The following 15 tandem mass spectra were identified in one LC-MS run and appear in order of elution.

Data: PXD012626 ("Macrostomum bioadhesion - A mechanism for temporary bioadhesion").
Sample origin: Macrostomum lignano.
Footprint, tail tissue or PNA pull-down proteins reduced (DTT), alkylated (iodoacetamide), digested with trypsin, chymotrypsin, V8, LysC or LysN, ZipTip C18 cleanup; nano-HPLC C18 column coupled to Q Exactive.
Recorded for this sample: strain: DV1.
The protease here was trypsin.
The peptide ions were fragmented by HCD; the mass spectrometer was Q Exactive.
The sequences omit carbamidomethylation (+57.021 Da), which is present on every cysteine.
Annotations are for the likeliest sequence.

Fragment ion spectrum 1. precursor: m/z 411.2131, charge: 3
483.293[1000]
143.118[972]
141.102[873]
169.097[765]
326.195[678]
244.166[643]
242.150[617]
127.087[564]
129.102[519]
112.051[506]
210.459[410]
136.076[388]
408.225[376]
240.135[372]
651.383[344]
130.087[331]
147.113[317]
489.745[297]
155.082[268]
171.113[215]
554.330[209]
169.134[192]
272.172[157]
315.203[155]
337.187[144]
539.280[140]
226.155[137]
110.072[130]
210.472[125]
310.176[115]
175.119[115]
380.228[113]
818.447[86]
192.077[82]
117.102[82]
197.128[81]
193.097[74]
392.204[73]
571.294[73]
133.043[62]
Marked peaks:
- 127.087: a2
- 129.102: y1-H2O
- 130.087: y1-NH3
- 133.043: C(cam) immonium
- 136.076: Y immonium
- 147.113: y1
- 155.082: b2
- 226.155: a3
- 310.176: y2
- 392.204: y10+++
- 489.745: y8++
- 539.280: y9++
- 818.447: y7
Best candidate: GPVCGPRPTYK (99%)
Backbone bonds with an ion: 6 of 10

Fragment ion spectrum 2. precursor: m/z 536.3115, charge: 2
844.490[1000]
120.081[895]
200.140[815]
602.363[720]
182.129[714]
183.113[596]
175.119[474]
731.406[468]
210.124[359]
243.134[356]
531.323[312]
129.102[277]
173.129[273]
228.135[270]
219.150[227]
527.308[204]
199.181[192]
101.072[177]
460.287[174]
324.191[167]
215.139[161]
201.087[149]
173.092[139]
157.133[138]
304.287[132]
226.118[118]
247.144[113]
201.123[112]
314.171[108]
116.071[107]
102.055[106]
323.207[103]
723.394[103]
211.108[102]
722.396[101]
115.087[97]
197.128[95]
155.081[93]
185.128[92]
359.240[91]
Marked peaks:
- 101.072: a1
- 102.055: E immonium
- 155.081: int(AT-H2O)
- 157.133: int(AL-CO)
- 173.092: int(AT)
- 175.119: y1
- 185.128: int(AL)
- 200.140: a2
- 201.087: int(EA)
- 210.124: b2-H2O
- 211.108: b2-NH3
- 215.139: int(LE-CO)
- 228.135: b2
- 243.134: int(LE)
- 314.171: int(LEA)
- 323.207: b3-H2O
- 324.191: b3-NH3
- 359.240: y3
- 460.287: y4
- 527.308: precursor-H2O++
- 531.323: y5
- 602.363: y6
- 731.406: y7
- 844.490: y8
Best candidate: QVLEAATALR (99%)
Backbone bonds with an ion: 7 of 9

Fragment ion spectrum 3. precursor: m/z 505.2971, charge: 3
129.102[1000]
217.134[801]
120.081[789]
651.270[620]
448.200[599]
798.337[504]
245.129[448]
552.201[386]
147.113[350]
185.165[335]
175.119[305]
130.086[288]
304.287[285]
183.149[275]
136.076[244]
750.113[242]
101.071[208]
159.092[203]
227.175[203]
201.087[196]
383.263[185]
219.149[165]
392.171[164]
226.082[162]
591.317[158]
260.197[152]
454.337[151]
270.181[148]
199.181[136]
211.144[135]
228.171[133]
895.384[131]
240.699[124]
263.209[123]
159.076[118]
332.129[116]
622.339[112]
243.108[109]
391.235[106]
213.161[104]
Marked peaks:
- 101.071: Q immonium
- 129.102: y1-H2O
- 130.086: y1-NH3
- 147.113: y1
- 211.144: b2-NH3
- 228.171: b2
- 260.197: y2
- 391.235: y3
- 454.337: b4
- 591.317: y5
Best candidate: VKLLVQNQAEMIK (90%)
Backbone bonds with an ion: 6 of 12 | From protein: ADP/ATP translocase (BOX15_Mlig015634g1, A0A267FYQ0)

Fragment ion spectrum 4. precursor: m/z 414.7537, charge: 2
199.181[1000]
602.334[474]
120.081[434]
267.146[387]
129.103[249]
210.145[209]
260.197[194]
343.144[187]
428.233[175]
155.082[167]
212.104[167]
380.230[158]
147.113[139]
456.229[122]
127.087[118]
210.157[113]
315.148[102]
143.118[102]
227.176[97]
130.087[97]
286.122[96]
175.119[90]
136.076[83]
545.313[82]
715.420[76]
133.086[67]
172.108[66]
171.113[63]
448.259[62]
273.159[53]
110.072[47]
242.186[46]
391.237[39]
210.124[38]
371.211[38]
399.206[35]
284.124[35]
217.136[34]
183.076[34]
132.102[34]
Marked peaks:
- 129.103: y1-H2O
- 130.087: y1-NH3
- 147.113: y1
- 199.181: a2
- 212.104: int(GPG)
- 227.176: b2
- 242.186: y2-H2O
- 260.197: y2
- 273.159: y5++
- 286.122: int(PGM)
- 343.144: int(GPGM)
- 391.237: y3
- 399.206: int(PGMI)
- 448.259: y4
- 545.313: y5
- 602.334: y6
- 715.420: y7
Best candidate: LIGPGMIK (99%)
Backbone bonds with an ion: 7 of 7

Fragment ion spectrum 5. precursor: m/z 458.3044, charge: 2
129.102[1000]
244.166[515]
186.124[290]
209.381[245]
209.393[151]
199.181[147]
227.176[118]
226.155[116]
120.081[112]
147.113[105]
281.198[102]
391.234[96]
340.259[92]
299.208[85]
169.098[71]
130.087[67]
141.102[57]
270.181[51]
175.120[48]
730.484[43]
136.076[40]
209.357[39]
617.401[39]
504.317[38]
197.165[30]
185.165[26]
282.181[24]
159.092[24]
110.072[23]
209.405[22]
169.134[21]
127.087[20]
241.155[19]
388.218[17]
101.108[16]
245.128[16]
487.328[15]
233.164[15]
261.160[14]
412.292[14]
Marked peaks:
- 101.108: K immonium
- 120.081: F immonium
- 129.102: y1-H2O
- 130.087: y1-NH3
- 147.113: y1
- 169.098: b2-NH3
- 186.124: b2
- 199.181: int(LI-CO)
- 226.155: y2-H2O
- 227.176: int(LI)
- 233.164: int(LF-CO)
- 244.166: y2
- 245.128: int(FP)
- 261.160: int(LF)
- 281.198: b3-H2O
- 282.181: b3-NH3
- 299.208: b3
- 340.259: int(LIL)
- 391.234: y3
- 412.292: b4
- 487.328: int(LILF)
- 504.317: y4
- 617.401: y5
- 730.484: y6
Best candidate: GKLILFPK (99%)
Backbone bonds with an ion: 6 of 7

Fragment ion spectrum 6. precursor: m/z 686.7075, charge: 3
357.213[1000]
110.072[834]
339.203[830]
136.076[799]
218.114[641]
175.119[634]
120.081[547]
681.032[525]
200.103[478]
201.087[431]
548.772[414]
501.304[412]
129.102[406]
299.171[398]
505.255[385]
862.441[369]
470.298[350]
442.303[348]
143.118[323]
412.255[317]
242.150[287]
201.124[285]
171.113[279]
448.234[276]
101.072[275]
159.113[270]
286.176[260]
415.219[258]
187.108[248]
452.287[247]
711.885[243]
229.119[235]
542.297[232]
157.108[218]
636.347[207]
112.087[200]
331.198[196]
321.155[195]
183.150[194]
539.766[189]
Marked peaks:
- 101.072: Q immonium
- 112.087: R-NH3 immonium
- 120.081: b2-NH3++
- 136.076: Y immonium
- 157.108: y1-H2O
- 175.119: y1
- 299.171: int(ALN)
- 321.155: y2-NH3
- 542.297: b9++
- 636.347: y5
- 681.032: precursor-NH3+++
- 711.885: b12++
- 862.441: y7
Best candidate: RVGLCQVNRLPEALNYR (90%)
Backbone bonds with an ion: 4 of 16

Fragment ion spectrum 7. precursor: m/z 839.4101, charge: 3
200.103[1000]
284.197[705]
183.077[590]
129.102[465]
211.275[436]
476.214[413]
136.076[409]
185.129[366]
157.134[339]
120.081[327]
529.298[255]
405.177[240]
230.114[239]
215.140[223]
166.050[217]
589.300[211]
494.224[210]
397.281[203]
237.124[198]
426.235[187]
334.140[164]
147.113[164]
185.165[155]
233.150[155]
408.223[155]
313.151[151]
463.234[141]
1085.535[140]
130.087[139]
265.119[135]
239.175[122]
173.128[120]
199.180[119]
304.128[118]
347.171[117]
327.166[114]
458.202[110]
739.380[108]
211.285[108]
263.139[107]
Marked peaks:
- 120.081: F immonium
- 129.102: y1-H2O
- 130.087: y1-NH3
- 136.076: Y immonium
- 147.113: y1
- 183.077: b2-NH3
- 200.103: b2
- 347.171: b3
- 463.234: y4
- 739.380: y6
- 1085.535: y18++
Best candidate: AQFPNASRDEQEYIKYLCGVK (90%)
Backbone bonds with an ion: 5 of 20

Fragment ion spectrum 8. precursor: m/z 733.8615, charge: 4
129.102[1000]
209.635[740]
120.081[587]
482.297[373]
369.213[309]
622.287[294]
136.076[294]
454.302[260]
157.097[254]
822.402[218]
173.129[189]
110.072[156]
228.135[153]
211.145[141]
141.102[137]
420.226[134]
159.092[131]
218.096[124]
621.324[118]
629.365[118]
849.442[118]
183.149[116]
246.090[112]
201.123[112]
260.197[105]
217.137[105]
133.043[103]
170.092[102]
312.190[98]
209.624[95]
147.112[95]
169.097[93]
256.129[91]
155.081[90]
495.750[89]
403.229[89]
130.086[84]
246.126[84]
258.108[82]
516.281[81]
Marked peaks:
- 110.072: H immonium
- 120.081: F immonium
- 129.102: a2
- 130.086: y1-NH3
- 133.043: C(cam) immonium
- 141.102: int(PA-CO)
- 147.112: y1
- 155.081: int(GP)
- 157.097: b2
- 169.097: int(PA)
- 173.129: int(LS-CO)
- 201.123: int(LS)
- 228.135: b3
- 256.129: int(PAS)
- 258.108: int(AAD)
- 260.197: y2
- 369.213: int(PASL)
- 420.226: y3
- 495.750: y9++
- 622.287: y5
- 822.402: y7
Best candidate: GVAADLSHISTKAEVSGFDGPASLSDCLK (90%)
Backbone bonds with an ion: 8 of 28

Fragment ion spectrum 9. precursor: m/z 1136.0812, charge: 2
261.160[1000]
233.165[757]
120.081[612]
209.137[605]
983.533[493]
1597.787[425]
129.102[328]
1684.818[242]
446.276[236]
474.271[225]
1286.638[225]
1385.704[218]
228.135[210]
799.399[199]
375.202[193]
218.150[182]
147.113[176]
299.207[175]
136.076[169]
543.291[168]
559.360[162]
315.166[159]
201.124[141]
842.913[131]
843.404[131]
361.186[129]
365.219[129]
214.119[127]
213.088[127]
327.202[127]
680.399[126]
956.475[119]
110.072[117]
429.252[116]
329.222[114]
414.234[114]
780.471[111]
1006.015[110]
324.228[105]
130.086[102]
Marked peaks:
- 120.081: F immonium
- 129.102: y1-H2O
- 130.086: y1-NH3
- 136.076: Y immonium
- 147.113: y1
- 201.124: y2-NH3
- 213.088: int(PD)
- 214.119: int(VGG)
- 218.150: y2
- 228.135: int(GGL)
- 233.165: a2
- 261.160: b2
- 315.166: int(GGLS)
- 327.202: int(VGGL)
- 361.186: int(FVGG)
- 365.219: y3
- 446.276: a5
- 474.271: b5
- 799.399: y14++
- 842.913: y15++
- 956.475: y18++
- 983.533: y8
- 1006.015: y19++
- 1286.638: y11
- 1385.704: y12
- 1597.787: y14
- 1684.818: y15
Best candidate: IFVGGLSPDVSTDGLREYFAK (99%)
Backbone bonds with an ion: 11 of 20

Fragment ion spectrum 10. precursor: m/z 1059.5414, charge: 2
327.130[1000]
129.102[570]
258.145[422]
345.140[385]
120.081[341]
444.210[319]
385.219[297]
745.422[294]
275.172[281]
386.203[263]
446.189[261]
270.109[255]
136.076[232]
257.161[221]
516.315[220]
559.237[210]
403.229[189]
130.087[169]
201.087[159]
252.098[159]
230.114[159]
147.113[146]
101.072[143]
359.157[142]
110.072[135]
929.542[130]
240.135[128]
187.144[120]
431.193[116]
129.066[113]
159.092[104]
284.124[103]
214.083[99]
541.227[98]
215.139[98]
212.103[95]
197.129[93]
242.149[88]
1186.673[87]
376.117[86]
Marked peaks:
- 101.072: Q immonium
- 129.102: y1-H2O
- 130.087: y1-NH3
- 147.113: y1
- 187.144: int(IT-CO)
- 197.129: int(IT-H2O)
- 201.087: b2
- 212.103: int(TQ-H2O)
- 215.139: int(IT)
- 230.114: int(TQ)
- 242.149: int(QL)
- 257.161: y2-H2O
- 258.145: y2-NH3
- 270.109: b3-H2O
- 275.172: y2
- 327.130: b4-H2O
- 345.140: b4
- 359.157: int(SGVD)
- 376.117: int(DME)
- 385.219: y3-H2O
- 386.203: y3-NH3
- 403.229: y3
- 444.210: b5
- 516.315: y4
- 541.227: b6-H2O
- 559.237: b6
- 745.422: y6
- 929.542: y8
- 1186.673: y10
Best candidate: (ac)-ASSGVDMELKEAITQLQQK (99%)
Backbone bonds with an ion: 11 of 18

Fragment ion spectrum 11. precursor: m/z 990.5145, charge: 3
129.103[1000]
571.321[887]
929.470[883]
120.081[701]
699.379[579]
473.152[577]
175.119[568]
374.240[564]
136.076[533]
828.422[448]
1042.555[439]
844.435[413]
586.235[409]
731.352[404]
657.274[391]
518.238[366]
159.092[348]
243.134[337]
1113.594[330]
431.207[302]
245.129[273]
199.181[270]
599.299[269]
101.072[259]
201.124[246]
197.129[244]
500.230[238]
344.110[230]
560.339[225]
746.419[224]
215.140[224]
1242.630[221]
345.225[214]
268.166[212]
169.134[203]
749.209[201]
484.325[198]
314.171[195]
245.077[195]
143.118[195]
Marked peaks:
- 101.072: Q immonium
- 169.134: b3-H2O++
- 175.119: y1
- 314.171: int(EAL)
- 345.225: y3
- 571.321: y5
- 699.379: y6
- 828.422: y7
- 929.470: y8
- 1042.555: y9
- 1242.630: y11
Best candidate: LKLIGSDDISASDVEALEALTEQPEGLR (90%)
Backbone bonds with an ion: 8 of 27 | From protein: VWFD domain-containing protein (BOX15_Mlig008746g4, A0A267DGG5)

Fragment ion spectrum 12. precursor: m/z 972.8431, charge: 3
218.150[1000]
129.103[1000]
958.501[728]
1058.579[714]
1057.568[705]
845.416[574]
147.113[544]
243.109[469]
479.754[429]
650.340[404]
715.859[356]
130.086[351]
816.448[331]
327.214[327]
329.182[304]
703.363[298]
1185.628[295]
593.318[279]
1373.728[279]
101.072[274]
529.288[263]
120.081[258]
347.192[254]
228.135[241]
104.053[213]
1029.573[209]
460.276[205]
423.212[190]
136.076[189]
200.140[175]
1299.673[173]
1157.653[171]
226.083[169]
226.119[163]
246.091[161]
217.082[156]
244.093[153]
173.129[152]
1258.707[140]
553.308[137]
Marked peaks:
- 101.072: Q immonium
- 104.053: M immonium
- 129.103: y1-H2O
- 130.086: y1-NH3
- 136.076: Y immonium
- 147.113: y1
- 200.140: y2-H2O
- 217.082: int(DT)
- 218.150: y2
- 226.083: int(NE-H2O)
- 228.135: int(VQ)
- 243.109: int(QN)
- 244.093: int(NE)
- 246.091: int(NM)
- 327.214: b3
- 329.182: y3-H2O
- 347.192: y3
- 423.212: b7++
- 460.276: y4
- 479.754: b8++
- 529.288: b9++
- 553.308: b5
- 593.318: b10++
- 650.340: b11++
- 703.363: y6
- 715.859: b12++
- 816.448: y7
- 845.416: b7
- 958.501: b8
- 1029.573: a9
- 1057.568: b9
- 1058.579: y9
- 1157.653: y10
- 1185.628: b10
- 1258.707: y11
- 1299.673: b11
- 1373.728: y12
Best candidate: IGRPEYELVQNMIDTVNKLNELEAK (99%)
Backbone bonds with an ion: 18 of 24

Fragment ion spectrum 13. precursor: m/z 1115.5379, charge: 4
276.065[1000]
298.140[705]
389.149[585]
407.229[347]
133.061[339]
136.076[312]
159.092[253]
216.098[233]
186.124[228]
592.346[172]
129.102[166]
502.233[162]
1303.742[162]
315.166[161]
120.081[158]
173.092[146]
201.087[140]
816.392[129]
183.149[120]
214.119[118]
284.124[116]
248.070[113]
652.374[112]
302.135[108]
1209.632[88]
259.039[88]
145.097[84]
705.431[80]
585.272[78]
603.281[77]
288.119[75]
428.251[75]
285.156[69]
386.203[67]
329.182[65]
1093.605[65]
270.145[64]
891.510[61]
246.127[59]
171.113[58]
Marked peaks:
- 120.081: F immonium
- 129.102: y1-H2O
- 136.076: Y immonium
- 145.097: int(TA-CO)
- 159.092: W immonium
- 171.113: int(VA)
- 173.092: int(TA)
- 186.124: int(GK)
- 201.087: int(AE)
- 214.119: int(NV)
- 216.098: int(TN)
- 248.070: a2
- 276.065: b2
- 284.124: int(AET-H2O)
- 285.156: int(NVA)
- 288.119: int(TAD)
- 302.135: int(AET)
- 315.166: int(TNV)
- 329.182: int(LTN)
- 386.203: int(TNVA)
- 389.149: b3
- 407.229: y3
- 428.251: int(LTNV)
- 502.233: b4
- 585.272: b5-H2O
- 592.346: y5
- 603.281: b5
- 652.374: y11++
- 705.431: y6
- 816.392: b7
- 891.510: y7
- 1093.605: y9
- 1303.742: y11
Best candidate: DCILTNVAETADGGYFWEGLEDEVDKDIPITTWLGKPYK (90%)
Backbone bonds with an ion: 11 of 38

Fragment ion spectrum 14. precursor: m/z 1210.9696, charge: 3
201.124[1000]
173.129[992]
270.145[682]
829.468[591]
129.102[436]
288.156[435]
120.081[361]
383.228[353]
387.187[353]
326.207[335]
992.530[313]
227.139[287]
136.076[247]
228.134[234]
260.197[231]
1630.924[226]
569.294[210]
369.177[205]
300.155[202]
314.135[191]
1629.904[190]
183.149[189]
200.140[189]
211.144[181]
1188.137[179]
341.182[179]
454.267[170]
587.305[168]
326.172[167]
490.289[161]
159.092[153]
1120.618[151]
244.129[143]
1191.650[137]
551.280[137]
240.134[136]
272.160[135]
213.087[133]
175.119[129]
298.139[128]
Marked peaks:
- 129.102: y1-H2O
- 136.076: Y immonium
- 173.129: a2
- 200.140: int(AK)
- 201.124: b2
- 213.087: int(PD)
- 228.134: int(LN)
- 260.197: y2
- 270.145: b3-H2O
- 272.160: int(SLA)
- 288.156: b3
- 300.155: int(LAD)
- 326.172: int(PDL)
- 383.228: b4-H2O
- 387.187: int(SLAD)
- 454.267: b5-H2O
- 490.289: y4
- 569.294: b6-H2O
- 587.305: b6
- 829.468: y7
- 992.530: y8
- 1120.618: y9
- 1191.650: y10
- 1629.904: y14
Best candidate: SLSLADLGCLNILDSLANMPDLLAKYPELTELK (90%)
Backbone bonds with an ion: 10 of 32

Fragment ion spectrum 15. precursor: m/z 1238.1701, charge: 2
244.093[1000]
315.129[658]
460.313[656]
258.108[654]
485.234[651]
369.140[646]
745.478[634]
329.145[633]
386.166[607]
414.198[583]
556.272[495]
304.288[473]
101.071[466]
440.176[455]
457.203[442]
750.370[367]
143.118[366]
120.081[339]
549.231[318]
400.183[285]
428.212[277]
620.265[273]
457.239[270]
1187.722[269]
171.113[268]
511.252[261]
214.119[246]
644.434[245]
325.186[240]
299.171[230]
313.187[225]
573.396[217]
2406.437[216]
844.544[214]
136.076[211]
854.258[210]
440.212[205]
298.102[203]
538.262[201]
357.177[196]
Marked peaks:
- 101.071: Q immonium
- 136.076: Y immonium
- 143.118: a2
- 171.113: b2
- 214.119: int(AAA)
- 244.093: int(AGD)
- 258.108: int(DAA)
- 299.171: b3
- 315.129: int(QDA)
- 329.145: int(DAAA)
- 386.166: int(QDAA)
- 414.198: b4
- 457.239: a5
- 460.313: y4
- 485.234: b5
- 538.262: b6-H2O
- 556.272: b6
- 573.396: y5
- 644.434: y6
- 745.478: y7
- 844.544: y8
- 1187.722: y11
Best candidate: AVQDAAAGDYAAAIETLVTAISLIK (90%)
Backbone bonds with an ion: 11 of 24